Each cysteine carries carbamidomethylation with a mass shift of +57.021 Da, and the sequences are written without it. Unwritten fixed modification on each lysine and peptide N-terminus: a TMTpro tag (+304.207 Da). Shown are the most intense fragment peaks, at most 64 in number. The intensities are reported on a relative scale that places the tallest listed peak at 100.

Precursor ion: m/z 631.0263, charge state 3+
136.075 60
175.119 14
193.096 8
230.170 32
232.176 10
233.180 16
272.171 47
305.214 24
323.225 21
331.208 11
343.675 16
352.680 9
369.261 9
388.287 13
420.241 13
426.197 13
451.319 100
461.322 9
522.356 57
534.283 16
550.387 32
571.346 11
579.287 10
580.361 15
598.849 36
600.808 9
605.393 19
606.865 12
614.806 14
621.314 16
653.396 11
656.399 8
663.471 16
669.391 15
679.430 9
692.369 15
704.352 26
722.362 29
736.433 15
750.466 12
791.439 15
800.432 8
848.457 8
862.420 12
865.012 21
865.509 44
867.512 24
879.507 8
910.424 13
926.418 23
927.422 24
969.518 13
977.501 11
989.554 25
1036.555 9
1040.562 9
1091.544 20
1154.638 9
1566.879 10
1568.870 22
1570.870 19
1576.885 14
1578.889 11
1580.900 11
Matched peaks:
451.319 → y1
550.387 → y2
663.471 → y3
579.287 → b2
692.369 → b3
791.439 → b4
848.457 → b5
977.501 → b6
1091.544 → b7
614.806 → b8^2
305.214 → cleaved tag
Possible sequences:
* NCLVGENHLVK (confidence 0.99)
Mods: only the fixed ones; Formula: C70[13C]14H141N19[15N]4O23S; Calculated monoisotopic mass: 1890.0642 Da; Intensity explained: 22%; Bond coverage: 9 of 10; Protein: Tyrosine-protein kinase ABL1 (ABL1, P00519); Neutral mass: 1890.057 Da
Further peaks fit a co-eluting peptide: DNSTM[+15.9949]GYMM[+15.9949]AK/3 at m/z 630.31, with y2 522.356, b2 534.283, b3 621.314, y3 669.391, b4 722.362, y4 800.432, b6 926.418

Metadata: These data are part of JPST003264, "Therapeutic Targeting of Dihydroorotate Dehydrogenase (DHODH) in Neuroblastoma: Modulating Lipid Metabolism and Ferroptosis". In terms of species, the sample is from Homo sapiens. The sample was digested using trypsin. Data were collected with HCD fragmentation on Orbitrap Fusion Lumos.